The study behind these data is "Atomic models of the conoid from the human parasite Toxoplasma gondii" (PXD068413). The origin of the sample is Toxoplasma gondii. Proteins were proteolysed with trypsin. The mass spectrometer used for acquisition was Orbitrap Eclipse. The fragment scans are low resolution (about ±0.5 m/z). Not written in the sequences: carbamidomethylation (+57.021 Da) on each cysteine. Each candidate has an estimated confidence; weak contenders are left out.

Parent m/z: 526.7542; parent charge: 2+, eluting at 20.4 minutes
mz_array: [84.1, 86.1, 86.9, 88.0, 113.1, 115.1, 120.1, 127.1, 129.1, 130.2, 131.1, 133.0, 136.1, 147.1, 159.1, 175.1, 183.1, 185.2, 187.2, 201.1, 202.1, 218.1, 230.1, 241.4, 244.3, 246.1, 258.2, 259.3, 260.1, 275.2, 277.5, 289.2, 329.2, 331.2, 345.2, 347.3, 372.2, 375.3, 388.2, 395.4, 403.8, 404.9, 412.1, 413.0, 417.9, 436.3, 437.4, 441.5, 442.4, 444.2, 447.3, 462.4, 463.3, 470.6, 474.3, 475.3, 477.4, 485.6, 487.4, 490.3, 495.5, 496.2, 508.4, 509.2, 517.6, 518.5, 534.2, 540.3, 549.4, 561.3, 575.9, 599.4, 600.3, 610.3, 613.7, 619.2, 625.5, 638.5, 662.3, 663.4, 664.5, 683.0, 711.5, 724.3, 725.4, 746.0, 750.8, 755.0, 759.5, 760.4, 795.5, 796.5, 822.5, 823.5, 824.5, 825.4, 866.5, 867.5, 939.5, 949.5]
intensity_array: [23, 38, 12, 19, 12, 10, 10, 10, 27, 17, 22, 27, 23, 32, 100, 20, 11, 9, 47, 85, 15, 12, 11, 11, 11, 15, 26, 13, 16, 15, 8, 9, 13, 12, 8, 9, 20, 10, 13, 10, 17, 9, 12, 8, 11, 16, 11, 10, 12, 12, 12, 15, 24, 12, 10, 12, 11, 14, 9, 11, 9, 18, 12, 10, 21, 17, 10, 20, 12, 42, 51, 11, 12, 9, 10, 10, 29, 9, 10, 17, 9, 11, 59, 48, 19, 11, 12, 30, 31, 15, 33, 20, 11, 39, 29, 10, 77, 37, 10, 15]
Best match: SVAAYADEAR
Confidence: very high
Elemental formula: C44H69N13O17
Monoisotopic mass: 1051.4934 Da
Precursor error: +0.4 ppm
Explained intensity: 29%
Cleavages seen: 7 of 9
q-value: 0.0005
Protein match: Uncharacterized protein (TGME49_201270, S8GP32)
Species: Toxoplasma gondii
Observed mass: 1051.494 Da
Matched peaks: y1 = 175.1; y3 = 375.3; y4 = 490.3; y5 = 561.3; y6 = 724.3; y7 = 795.5; y8 = 866.5; b2 = 187.2; b3 = 258.2; b4 = 329.2; b5-H2O = 474.3; a2 = 159.1; a3 = 230.1; Y immonium = 136.1; y6+i = 725.4; y7+i = 796.5; y8+i = 867.5